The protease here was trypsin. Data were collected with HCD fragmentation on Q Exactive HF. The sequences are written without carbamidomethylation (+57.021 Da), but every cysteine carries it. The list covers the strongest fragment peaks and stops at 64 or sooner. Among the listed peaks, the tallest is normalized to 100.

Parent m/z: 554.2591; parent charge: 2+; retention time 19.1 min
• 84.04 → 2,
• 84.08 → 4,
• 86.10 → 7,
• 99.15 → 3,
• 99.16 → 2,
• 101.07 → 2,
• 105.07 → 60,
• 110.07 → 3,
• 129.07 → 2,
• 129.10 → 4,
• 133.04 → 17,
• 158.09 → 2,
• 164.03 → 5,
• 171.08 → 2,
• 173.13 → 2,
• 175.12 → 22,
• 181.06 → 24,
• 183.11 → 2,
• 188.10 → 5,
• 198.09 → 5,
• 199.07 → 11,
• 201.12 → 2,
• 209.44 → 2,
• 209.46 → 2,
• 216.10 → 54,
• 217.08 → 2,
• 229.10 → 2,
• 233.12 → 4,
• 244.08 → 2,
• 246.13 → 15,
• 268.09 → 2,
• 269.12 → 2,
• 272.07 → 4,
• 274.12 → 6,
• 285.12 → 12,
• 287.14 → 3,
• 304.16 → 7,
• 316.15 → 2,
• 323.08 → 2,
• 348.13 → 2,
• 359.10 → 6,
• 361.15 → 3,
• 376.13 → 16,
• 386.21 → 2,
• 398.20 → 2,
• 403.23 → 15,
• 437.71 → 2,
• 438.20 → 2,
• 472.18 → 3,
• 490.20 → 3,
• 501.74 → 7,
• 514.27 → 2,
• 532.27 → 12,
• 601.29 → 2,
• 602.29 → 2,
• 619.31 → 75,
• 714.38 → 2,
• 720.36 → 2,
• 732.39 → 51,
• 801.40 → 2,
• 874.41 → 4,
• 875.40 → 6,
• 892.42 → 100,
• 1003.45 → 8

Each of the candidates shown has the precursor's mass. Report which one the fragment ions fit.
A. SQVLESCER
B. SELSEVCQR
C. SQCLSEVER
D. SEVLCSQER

Option C: SQCLSEVER. Matches among the b and y ions: 4 for A, 2 for B, 9 for C and 4 for D.

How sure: 99%
Identified fragments: {"84.04": "immonium E-H2O", "86.10": "immonium L/I", "101.07": "immonium Q", "133.04": "immonium C(cam)", "158.09": "y(1)-NH3", "173.13": "internal LS-CO", "175.12": "y(1)", "183.11": "internal LS-H2O", "188.10": "a(2)", "198.09": "b(2)-H2O", "199.07": "b(2)-NH3", "201.12": "internal LS", "216.10": "b(2)", "217.08": "internal SE", "246.13": "internal CL-CO", "274.12": "internal CL", "287.14": "y(2)-NH3", "304.16": "y(2)", "316.15": "internal SEV", "348.13": "a(3)", "359.10": "b(3)-NH3", "361.15": "internal CLS", "376.13": "b(3)", "386.21": "y(3)-NH3", "403.23": "y(3)", "437.71": "y(7)-H2O 2+", "438.20": "y(7)-NH3 2+", "472.18": "b(4)-NH3", "490.20": "internal CLSE", "501.74": "y(8)-H2O 2+", "514.27": "y(4)-H2O", "532.27": "y(4)", "601.29": "y(5)-H2O", "619.31": "y(5)", "714.38": "y(6)-H2O", "732.39": "y(6)", "874.41": "y(7)-H2O", "875.40": "y(7)-NH3", "892.42": "y(7)", "1003.45": "y(8)-NH3"}